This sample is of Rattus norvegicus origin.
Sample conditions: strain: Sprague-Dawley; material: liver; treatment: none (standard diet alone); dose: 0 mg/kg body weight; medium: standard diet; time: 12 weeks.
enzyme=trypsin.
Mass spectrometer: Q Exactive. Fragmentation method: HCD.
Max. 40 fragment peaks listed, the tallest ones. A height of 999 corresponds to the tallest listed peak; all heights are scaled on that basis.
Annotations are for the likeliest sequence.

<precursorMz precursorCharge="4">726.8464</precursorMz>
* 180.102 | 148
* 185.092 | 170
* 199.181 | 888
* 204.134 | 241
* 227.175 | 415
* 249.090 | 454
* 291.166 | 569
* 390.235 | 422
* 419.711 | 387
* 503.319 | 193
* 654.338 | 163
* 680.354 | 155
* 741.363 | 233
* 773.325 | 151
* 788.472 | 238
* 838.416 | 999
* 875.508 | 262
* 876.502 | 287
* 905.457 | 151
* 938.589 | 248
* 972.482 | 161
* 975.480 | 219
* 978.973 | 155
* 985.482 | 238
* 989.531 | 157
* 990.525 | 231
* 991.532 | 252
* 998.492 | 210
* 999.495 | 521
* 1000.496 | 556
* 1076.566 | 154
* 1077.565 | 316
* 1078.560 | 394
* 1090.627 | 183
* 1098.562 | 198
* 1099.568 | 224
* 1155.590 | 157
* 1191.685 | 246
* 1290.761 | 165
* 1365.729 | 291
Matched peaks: 838.416 = y8, 249.090 = b2, 419.711 = y8^2, 1365.729 = y13, 985.482 = y9, 741.363 = y7, 1099.568 = y10+i, 1098.562 = y10, 185.092 = b2-CH4SO, 654.338 = y6, 1155.590 = y11, 978.973 = y18^2, 905.457 = y17^2
Proposed peptide: M(ox)TEEQTLVM(ox)YSGHPLGLFPSSSHAPR
Probability: 90%
Modifications: oxidation on M1 and oxidation on M9 | Precursor error: -0.6 ppm | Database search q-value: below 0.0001 | From protein: Urocanate hydratase (Uroc1, D3ZIC2)